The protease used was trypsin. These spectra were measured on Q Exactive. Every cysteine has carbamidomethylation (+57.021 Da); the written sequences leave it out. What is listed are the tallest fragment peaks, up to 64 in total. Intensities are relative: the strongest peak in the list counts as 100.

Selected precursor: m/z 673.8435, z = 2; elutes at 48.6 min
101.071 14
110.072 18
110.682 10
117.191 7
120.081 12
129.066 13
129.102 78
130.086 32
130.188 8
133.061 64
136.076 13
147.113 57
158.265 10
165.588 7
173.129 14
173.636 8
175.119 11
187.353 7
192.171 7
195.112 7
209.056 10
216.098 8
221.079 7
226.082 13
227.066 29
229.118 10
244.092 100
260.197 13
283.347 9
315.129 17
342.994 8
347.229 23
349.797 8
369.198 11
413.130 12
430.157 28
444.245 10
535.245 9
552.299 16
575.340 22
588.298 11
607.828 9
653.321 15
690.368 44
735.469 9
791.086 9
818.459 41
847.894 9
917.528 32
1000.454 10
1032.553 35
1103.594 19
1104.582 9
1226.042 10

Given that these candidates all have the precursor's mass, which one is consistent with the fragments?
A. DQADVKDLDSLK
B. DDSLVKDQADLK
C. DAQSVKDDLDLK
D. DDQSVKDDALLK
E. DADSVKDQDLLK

A (DQADVKDLDSLK). b and y ions that find a matching peak: 14 for A, 2 for B, 4 for C, 2 for D and 2 for E.

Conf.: almost certain, 99%
Matched peaks: 147.113: y1+, 260.197: y2+, 347.229: y3+, 575.340: y5+, 690.368: y6+, 818.459: y7+, 917.528: y8+, 1032.553: y9+, 1103.594: y10+, 552.299: y10++, 244.092: b2+, 315.129: b3+, 430.157: b4+, 1000.454: b9+, 129.102: y1-H2O+, 130.086: y1-NH3+, 444.245: y4-H2O+, 226.082: b2-H2O+, 227.066: b2-NH3+, 413.130: b4-NH3+, 535.245: b10-H2O++, 216.098: a2+, 229.118: internal DL, 101.071: Imm-Q